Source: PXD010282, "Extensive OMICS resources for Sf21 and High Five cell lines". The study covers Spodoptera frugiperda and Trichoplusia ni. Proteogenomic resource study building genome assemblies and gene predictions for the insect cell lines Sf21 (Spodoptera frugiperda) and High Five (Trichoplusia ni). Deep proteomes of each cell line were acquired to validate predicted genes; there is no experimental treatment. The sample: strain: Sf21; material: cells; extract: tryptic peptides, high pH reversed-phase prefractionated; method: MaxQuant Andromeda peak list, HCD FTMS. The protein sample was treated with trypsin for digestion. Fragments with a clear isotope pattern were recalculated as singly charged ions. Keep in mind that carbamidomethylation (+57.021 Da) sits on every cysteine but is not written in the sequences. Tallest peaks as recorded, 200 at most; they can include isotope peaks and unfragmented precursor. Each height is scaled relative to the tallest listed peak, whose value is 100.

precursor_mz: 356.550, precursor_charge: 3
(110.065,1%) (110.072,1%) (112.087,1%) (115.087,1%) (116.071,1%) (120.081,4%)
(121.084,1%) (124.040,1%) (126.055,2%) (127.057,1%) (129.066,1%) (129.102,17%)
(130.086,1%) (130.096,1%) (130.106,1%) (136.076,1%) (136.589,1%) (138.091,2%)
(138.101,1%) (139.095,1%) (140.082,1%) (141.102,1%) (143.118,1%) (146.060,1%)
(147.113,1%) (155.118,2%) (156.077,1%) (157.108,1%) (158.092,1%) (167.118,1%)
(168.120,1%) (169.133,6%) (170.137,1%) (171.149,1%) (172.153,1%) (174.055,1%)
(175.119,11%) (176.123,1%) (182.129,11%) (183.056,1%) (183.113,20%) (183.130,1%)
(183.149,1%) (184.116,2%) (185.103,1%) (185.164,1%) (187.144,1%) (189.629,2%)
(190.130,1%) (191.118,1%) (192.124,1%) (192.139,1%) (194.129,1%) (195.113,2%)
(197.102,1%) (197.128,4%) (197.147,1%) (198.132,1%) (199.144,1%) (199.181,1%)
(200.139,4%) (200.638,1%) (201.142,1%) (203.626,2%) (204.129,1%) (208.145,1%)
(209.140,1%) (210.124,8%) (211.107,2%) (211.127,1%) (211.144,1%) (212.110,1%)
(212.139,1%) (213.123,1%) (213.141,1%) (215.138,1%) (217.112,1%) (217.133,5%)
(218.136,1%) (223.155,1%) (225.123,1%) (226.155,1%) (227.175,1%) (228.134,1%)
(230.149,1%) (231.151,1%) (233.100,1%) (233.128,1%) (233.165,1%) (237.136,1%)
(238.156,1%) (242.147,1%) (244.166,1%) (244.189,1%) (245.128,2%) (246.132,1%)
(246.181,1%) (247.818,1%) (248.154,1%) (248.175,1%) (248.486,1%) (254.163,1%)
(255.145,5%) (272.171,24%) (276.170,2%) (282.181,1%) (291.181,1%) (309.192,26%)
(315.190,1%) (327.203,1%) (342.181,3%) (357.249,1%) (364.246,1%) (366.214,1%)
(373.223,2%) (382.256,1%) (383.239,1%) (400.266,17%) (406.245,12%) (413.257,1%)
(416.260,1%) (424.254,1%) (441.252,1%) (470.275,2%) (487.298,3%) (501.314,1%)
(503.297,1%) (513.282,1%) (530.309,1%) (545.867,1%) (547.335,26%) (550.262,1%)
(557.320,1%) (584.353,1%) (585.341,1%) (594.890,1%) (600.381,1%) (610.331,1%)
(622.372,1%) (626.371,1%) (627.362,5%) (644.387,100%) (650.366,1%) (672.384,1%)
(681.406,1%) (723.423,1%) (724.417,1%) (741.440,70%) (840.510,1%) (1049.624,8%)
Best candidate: QVVPPFKPR
Confidence in the match: 0.99
Modified residues: none; Explained intensity: 78%; Bonds covered: 7 of 8; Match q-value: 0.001; Precursor neutral mass: 1066.628 Da; Residues the ladder does not order: Q1-V2
Interpreted peaks: y1 175.119; y2 272.171; y2++ 136.589; y3 400.266; y3++ 200.638; y4 547.335; y5 644.387; y6 741.440; y6+++ 247.818; y7 840.510; b2 228.134; b3 327.203; b4 424.254; y1-H2O 157.108; y1-NH3 158.092; y2-H2O 254.163; y2-NH3 255.145; y3-H2O 382.256; y3-NH3 383.239; y3-NH3++ 192.124; y4-NH3 530.309; y5-NH3 627.362; y6-NH3 724.417; b2-H2O 210.124; b2-NH3 211.107; b3-H2O 309.192; b4-H2O 406.245; b5-H2O 503.297; b6-H2O 650.366; a2 200.139; internal PP-CO 167.118; internal VP-CO 169.133; internal VV-CO 171.149; internal PP 195.113; internal VP 197.128; internal VV 199.144; internal PF-CO 217.133; internal KP 226.155; internal PF 245.128; internal FK-CO 248.175; internal FK 276.170; internal PPF 342.181; internal PFK 373.223; internal VPPF 441.252; internal PPFK 470.275; immonium R-NH3 112.087; immonium F 120.081; immonium F iso1 121.084; internal PP-CO iso1 168.120; internal VP-CO iso1 170.137; internal VV-CO iso1 172.153; y1 iso1 176.123; internal VP iso1 198.132; a2 iso1 201.142; b2-H2O iso1 211.127; b2-NH3 iso1 212.110; internal PF-CO iso1 218.136; internal PF iso1 246.132; y6+++ iso1 248.154; y6+++ iso2 248.486